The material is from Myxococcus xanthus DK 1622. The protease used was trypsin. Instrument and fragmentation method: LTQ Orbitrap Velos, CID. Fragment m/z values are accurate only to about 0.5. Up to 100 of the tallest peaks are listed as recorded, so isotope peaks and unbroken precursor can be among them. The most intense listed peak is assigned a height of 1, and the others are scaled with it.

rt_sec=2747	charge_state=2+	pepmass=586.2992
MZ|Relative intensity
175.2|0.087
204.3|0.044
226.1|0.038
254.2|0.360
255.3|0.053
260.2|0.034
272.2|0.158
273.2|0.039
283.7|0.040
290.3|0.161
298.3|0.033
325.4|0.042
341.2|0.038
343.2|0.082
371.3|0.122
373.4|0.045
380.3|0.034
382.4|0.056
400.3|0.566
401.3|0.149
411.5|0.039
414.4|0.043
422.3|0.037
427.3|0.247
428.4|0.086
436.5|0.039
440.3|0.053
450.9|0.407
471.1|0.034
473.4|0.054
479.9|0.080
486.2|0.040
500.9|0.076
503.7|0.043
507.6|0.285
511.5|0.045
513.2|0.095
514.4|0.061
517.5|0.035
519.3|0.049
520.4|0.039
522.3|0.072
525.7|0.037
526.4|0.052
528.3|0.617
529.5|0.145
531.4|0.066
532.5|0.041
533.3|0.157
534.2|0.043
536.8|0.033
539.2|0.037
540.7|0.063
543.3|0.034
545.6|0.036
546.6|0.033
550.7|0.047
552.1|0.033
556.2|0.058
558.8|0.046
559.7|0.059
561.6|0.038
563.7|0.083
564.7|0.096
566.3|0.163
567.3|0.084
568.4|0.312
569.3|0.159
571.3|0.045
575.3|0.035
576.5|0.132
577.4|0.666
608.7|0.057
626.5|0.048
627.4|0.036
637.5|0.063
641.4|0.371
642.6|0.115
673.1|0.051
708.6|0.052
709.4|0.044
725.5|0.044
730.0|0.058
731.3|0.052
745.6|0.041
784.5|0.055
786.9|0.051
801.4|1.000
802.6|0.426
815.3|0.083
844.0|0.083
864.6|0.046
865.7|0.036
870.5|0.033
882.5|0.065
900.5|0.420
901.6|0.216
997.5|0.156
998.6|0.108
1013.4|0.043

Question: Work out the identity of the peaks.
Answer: 175.2 -> y1 +R, 290.3 -> y2 +D, 427.3 -> y3 +H, 528.3 -> y4 +T, 641.4 -> y5 +I, 801.4 -> y6 +C[Carbamidomethyl], 900.5 -> y7 +V, 450.9 -> y7²⁺, 507.6 -> y8²⁺ +I, 272.2 -> b3 +GTI, 371.3 -> b4 +V, 531.4 -> b5 +C[Carbamidomethyl], 997.5 -> b9, 254.2 -> b3-H2O, 513.2 -> b5-H2O, 343.2 -> a4, 577.4 -> precursor-H2O²⁺, 428.4 -> y3 M+1, 802.6 -> y6 M+1, 901.6 -> y7 M+1, 998.6 -> b9 M+1

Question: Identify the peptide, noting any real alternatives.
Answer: GTIVC[Carbamidomethyl]ITHDR, 99%

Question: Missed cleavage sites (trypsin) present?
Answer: Zero.

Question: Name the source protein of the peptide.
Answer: Energy-dependent translational throttle protein EttA (mac1, Q1DEU5), residues 212 to 221.

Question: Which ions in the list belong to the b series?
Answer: b3, b4, b5 and b9.

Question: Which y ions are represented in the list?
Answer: y1, y2, y3, y4, y5, y6, y7 and y8.